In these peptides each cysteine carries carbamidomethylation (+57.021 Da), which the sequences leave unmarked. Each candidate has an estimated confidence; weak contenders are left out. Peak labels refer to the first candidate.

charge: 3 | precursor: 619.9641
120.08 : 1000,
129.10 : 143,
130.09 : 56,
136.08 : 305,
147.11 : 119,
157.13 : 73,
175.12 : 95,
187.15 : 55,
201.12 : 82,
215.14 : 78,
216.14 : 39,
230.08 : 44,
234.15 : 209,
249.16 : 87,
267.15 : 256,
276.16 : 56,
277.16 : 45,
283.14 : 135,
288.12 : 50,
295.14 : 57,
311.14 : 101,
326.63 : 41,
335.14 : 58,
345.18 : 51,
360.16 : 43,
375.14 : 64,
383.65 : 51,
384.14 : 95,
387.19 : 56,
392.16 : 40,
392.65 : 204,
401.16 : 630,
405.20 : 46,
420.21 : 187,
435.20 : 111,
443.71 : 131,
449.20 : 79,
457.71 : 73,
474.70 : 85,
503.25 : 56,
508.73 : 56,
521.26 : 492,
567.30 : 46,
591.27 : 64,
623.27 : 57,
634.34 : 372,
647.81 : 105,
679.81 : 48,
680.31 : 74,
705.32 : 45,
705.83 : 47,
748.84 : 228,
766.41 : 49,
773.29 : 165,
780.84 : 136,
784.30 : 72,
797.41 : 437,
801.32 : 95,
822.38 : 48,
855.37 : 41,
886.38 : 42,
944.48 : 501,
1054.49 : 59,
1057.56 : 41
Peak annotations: 147.11 -> y1 +K, 234.15 -> y2 +S, 420.21 -> y4 +GE, 521.26 -> y5 +T, 634.34 -> y6 +I, 797.41 -> y7 +Y, 944.48 -> y8 +F, 1057.56 -> y9 +I, 801.32 -> b7, 401.16 -> b7++, 457.71 -> b8++ +I, 129.10 -> y1-H2O, 130.09 -> y1-NH3, 216.14 -> y2-H2O, 345.18 -> y3-H2O, 503.25 -> y5-H2O, 784.30 -> b7-NH3, 392.16 -> b7-H2O++, 392.65 -> b7-NH3++, 449.20 -> b8-NH3++, 187.15 -> int IT-CO, 215.14 -> int IT, 249.16 -> int YI-CO, 277.16 -> int YI, 283.14 -> int FY-CO, 288.12 -> int TGE, 311.14 -> int FY, 120.08 -> imm(F), 136.08 -> imm(Y)
Hits: {"M[Oxidation]KEGQND[Dehydrated]IFYITGESK": "tentative", "M[Oxidation]KE[Dehydrated]GQNDIFYITGESK": "tentative"}
Measured neutral mass: 1856.870 Da

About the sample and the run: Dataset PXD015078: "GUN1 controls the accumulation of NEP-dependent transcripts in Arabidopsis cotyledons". Species of origin: Arabidopsis thaliana. Cleaved with trypsin. Acquisition was done on Q Exactive.